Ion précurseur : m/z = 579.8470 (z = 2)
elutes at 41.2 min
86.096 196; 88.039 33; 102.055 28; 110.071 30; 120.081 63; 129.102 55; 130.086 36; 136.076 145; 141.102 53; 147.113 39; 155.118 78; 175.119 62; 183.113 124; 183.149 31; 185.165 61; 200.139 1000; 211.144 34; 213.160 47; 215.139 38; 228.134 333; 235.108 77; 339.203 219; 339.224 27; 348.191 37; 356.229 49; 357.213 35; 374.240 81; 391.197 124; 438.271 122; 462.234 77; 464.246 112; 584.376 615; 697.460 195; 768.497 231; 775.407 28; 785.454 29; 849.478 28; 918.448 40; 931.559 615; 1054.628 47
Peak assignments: 147.11: y1 +K, 374.24: y3 +QV, 584.38: y5 +PI, 697.46: y6 +L, 768.50: y7 +A, 931.56: y8 +Y, 228.13: b2 +NI, 391.20: b3 +Y, 462.23: b4 +A, 785.45: b7 +LPI, 129.10: y1-H2O, 130.09: y1-NH3, 356.23: y3-H2O, 357.21: y3-NH3, 200.14: a2, 183.15: LP-CO internal, 211.14: LP internal, 235.11: YA internal, 339.20: PIQ internal, 348.19: IYA internal, 438.27: PIQV internal, 86.10: immonium L/I, 136.08: immonium Y
Suggested sequence: NIYALPIQVK
Conf.: 0.99
Calculated monoisotopic mass: 1157.6808 Da
Explained intensity: 83%
Bond coverage: 6 of 9
Protein match: Tetraacyldisaccharide 4'-kinase (lpxK, A0A2G8I3L2)
Location: 333-342
Residues the ladder does not order: N1-I2, P6-I7, Q8-V9

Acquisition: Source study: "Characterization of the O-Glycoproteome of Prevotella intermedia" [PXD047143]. Source species: Prevotella intermedia ATCC 25611 = DSM 20706. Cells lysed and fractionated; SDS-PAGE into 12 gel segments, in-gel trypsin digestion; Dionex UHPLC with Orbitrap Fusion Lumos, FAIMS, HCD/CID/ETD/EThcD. Experimental condition: strain: ATCC 25611. Protein cleavage by trypsin. For these measurements the instrument was Orbitrap Fusion Lumos.